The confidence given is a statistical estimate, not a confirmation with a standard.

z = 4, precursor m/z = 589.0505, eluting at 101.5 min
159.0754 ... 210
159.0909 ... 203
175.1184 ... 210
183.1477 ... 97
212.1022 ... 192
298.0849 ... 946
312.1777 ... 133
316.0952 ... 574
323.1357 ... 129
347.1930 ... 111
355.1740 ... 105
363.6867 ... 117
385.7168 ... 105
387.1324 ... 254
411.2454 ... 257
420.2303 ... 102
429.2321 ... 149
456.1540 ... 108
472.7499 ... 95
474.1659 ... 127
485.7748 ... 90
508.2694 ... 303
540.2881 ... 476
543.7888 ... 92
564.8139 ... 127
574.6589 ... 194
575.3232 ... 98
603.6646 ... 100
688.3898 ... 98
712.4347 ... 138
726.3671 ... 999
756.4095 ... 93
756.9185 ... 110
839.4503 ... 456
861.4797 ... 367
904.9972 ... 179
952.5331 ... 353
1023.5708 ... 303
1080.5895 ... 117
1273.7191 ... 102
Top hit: C(+39.99)TAASASPLHTHLALLWEVHR
Assignment confidence: leaning, 70%
Close rivals: another sequence or form, doubtful, 30%
Measured neutral mass: 2352.173 Da
Ion assignments: [(159.0754, "internal-AS"), (159.0909, "imm W"), (175.1184, "y1"), (298.0849, "b3-H2O"), (312.1777, "y2"), (316.0952, "b3"), (355.1740, "y5-NH3²⁺"), (363.6867, "y5²⁺"), (387.1324, "b4"), (411.2454, "y3"), (420.2303, "y6²⁺"), (456.1540, "b5-H2O"), (474.1659, "b5"), (540.2881, "y4"), (574.6589, "y14³⁺"), (603.6646, "y15³⁺"), (726.3671, "y5"), (756.4095, "y12²⁺"), (839.4503, "y6"), (861.4797, "y14²⁺"), (904.9972, "y15²⁺"), (952.5331, "y7"), (1023.5708, "y8"), (1273.7191, "y10")]

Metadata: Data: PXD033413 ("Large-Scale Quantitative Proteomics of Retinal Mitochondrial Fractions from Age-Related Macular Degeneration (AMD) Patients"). The sample is from Homo sapiens. The digestion used trypsin. The experiment used Orbitrap Fusion Lumos as its mass spectrometer.